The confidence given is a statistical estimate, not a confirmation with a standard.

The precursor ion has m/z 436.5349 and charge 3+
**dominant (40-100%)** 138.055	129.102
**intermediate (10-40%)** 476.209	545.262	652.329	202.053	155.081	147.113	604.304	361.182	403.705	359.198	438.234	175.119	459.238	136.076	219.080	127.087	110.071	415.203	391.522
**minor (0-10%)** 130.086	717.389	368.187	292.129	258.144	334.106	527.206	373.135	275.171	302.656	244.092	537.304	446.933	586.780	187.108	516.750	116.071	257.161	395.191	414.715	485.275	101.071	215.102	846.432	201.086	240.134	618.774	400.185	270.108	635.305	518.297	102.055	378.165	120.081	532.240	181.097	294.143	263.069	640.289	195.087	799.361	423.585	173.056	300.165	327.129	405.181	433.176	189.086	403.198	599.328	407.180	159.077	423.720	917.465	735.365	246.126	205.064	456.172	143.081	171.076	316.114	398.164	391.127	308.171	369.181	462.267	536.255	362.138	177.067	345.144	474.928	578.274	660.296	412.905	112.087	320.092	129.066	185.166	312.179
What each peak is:
y1: 175.119
y3: 361.182
y3^2: 181.097
y4: 476.209
y5: 604.304
y5^2: 302.656
y6: 717.389
y6^2: 359.198
y7: 846.432
y7^2: 423.720
y8: 917.465
y8^2: 459.238
y9^2: 516.750
y10^2: 545.262
y11^2: 618.774
b2: 219.080
b4: 391.127
y5-17^2: 294.143
y7-18^2: 414.715
y7-17^2: 415.203
y10-18^2: 536.255
y11-64^2: 586.780
b2-64: 155.081
b4-64: 327.129
b5-64: 398.164
b6-64: 527.206
b7-64: 640.289
int(GDA): 244.092
int(DAE): 316.114
int(M(ox)GD): 320.092
int(GDAE): 373.135
Imm-E: 102.055
Imm-R-17: 112.087
Proposed peptide: AM(ox)GDAEIKDGER
Assignment confidence: 0.99
Calculated mass: 1306.5823 Da
Intensity explained: 35%
Bond coverage: 10 of 11
Source protein: Coatomer subunit beta' (COPB2, P35606)
Taxon: Homo sapiens

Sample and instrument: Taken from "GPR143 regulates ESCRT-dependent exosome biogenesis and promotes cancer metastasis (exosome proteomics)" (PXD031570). Sample: Homo sapiens. Recorded for this sample: strain: MCF7; material: exosomes. These spectra were measured on Q Exactive.